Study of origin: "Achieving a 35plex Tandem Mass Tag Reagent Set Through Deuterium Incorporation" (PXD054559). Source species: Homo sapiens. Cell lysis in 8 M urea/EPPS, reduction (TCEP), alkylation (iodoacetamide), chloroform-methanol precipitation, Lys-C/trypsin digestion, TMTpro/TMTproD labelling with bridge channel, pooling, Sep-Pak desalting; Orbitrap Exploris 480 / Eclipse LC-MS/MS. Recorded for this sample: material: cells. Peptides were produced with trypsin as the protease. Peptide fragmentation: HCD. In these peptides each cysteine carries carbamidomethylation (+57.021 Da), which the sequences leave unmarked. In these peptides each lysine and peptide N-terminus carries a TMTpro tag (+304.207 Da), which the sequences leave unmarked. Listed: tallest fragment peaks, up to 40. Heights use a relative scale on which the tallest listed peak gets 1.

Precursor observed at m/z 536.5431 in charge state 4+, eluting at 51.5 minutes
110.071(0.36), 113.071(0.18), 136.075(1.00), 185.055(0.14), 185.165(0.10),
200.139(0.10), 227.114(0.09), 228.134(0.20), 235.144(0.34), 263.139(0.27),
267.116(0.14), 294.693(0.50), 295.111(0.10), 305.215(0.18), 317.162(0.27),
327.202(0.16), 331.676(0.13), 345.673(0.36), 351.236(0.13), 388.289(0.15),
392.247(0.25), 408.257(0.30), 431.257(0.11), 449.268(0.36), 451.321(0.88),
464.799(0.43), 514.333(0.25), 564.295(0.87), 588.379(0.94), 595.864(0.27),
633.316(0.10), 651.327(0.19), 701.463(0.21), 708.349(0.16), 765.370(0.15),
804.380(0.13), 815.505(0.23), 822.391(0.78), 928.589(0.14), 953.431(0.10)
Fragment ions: y1 at 451.321, y2 at 588.379, y2(2+) at 294.693, y3 at 701.463, y3(2+) at 351.236, y4 at 815.505, y4(2+) at 408.257, y5 at 928.589, y5(2+) at 464.799, y6(2+) at 514.333, y7(2+) at 595.864, b1 at 392.247, b2 at 449.268, b3 at 564.295, b4 at 651.327, b5 at 708.349, b6 at 765.370, b7 at 822.391, b8 at 953.431, b2-H2O at 431.257, b4-H2O at 633.316, b7-H2O at 804.380, int. IN-CO at 200.139, int. IN at 228.134, int. YV-CO at 235.144, int. YV at 263.139, int. MY-CO at 267.116, int. MY at 295.111, int. VIN at 327.202, immonium H at 110.071, immonium Y at 136.075, intact tag at 305.215
Proposed sequence: SGDSGGGMYVINLHK (prob. 99%)
PTMs: only the fixed ones | Elemental formula: C81[13C]14H153N21[15N]4O28S | Calculated monoisotopic mass: 2142.1389 Da | Matched intensity: 88% | Cleavages seen: 14 of 14 | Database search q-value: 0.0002 | Protein match: DNA-directed RNA polymerase III subunit RPC3 (POLR3C, Q9BUI4) | Protein positions: 326-340 | Residues the ladder does not order: none